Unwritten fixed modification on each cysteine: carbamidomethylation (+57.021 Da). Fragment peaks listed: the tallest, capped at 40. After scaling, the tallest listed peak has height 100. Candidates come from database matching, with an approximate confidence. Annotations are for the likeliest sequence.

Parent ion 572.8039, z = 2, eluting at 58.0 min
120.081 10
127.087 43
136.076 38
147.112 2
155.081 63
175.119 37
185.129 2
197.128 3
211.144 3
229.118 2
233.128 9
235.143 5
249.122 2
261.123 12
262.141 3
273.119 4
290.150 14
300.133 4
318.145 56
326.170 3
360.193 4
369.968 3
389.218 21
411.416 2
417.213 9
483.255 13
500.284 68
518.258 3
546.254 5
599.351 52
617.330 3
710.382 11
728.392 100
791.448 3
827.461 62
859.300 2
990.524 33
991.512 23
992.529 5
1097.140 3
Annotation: 175.119 is y1 +R | 500.284 is y4 +PLD | 599.351 is y5 +V | 728.392 is y6 +E | 827.461 is y7 +V | 990.524 is y8 +Y | 155.081 is b2 +GP | 318.145 is b3 +Y | 417.213 is b4 +V | 546.254 is b5 +E | 273.119 is y2-NH3 | 483.255 is y4-NH3 | 710.382 is y6-H2O | 300.133 is b3-H2O | 127.087 is a2 | 389.218 is a4 | 518.258 is a5 | 197.128 is int. VP | 211.144 is int. PL | 229.118 is int. VE | 233.128 is int. PY-CO | 261.123 is int. PY | 326.170 is int. EVP | 360.193 is int. PYV | 136.076 is immonium Y
Top hit: GPYVEVPLDR
Confidence in the match: 0.99
Modifications: none | Elemental formula: C52H81N13O16 | Monoisotopic mass: 1143.5924 Da | Error: +0.7 ppm | Backbone bonds with an ion: 6 of 9 | Source protein: Cell cycle control protein 50B (TMEM30B, Q3MIR4) | Location: 184-193 | Organism: Homo sapiens | Measured neutral mass: 1143.593 Da

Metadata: In terms of species, the sample is from Homo sapiens. These are HCD spectra.